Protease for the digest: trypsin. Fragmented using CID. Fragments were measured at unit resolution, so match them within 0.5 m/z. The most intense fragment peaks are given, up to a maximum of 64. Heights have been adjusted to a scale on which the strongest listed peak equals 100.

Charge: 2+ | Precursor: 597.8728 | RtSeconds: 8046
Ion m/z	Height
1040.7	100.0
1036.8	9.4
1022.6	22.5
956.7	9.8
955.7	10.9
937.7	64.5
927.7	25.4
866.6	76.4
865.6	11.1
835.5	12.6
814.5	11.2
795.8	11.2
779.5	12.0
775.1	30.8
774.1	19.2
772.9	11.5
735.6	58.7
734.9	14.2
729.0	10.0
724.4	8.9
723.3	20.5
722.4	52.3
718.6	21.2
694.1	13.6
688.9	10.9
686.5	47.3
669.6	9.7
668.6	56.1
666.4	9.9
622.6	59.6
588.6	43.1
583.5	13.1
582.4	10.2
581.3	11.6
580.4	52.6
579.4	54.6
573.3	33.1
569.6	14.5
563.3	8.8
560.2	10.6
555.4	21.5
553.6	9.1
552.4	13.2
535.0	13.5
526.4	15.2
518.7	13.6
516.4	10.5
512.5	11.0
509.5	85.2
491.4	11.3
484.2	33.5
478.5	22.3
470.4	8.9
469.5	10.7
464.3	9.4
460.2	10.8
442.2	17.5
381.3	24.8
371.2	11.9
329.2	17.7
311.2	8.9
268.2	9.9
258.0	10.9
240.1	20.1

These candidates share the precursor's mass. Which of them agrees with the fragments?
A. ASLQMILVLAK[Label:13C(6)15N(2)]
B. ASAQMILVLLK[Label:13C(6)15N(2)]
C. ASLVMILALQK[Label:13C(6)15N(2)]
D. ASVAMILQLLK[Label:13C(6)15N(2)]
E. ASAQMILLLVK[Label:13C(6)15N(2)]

Option D.

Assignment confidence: 0.99
Fragment ions:
268.2 → y2
311.2 → b4-H2O
329.2 → b4
381.3 → y3
442.2 → b5-H2O
460.2 → b5
469.5 → y8^2
491.4 → y4-H2O
509.5 → y4
555.4 → b6-H2O
573.3 → b6
622.6 → y5
686.5 → b7
718.6 → y6-NH3
735.6 → y6
814.5 → b8
866.6 → y7
927.7 → b9
937.7 → y8
1022.6 → b10-H2O
1036.8 → y9
1040.7 → b10